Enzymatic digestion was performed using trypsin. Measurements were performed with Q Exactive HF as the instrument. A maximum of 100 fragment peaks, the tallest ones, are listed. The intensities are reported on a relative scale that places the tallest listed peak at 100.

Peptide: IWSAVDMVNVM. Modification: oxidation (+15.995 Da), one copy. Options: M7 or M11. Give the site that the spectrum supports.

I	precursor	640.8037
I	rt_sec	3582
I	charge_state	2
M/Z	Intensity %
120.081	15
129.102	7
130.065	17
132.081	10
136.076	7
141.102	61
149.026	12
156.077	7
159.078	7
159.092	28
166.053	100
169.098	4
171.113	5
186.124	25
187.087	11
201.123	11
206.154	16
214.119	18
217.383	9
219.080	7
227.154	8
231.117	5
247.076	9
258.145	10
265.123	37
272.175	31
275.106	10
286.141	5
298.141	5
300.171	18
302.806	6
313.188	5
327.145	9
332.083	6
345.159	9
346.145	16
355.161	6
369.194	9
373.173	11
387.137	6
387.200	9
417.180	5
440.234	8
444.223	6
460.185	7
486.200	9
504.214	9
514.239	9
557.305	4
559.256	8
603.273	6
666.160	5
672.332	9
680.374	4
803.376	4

The modification is located at M11, i.e. IWSAVDMVNVM[+15.9949]. Looking at y1 at 166.053, y2 at 265.123 and b7 at 803.376, the match is with M11, not with M7.

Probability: 99%
Assignments: y1 at 166.053; y2 at 265.123; b2 at 300.171; b3 at 387.200; b5 at 557.305; b6 at 672.332; b7 at 803.376; y2-CH4SO at 201.123; b3-H2O at 369.194; b4-H2O at 440.234; a2 at 272.175; SAV internal at 258.145; AVD internal at 286.141; VNV internal at 313.188; MVN internal at 345.159; VDM internal at 346.145; SAVD internal at 373.173; AVDM internal at 417.180; WSAV internal at 444.223; DMVN internal at 460.185; immonium W at 159.092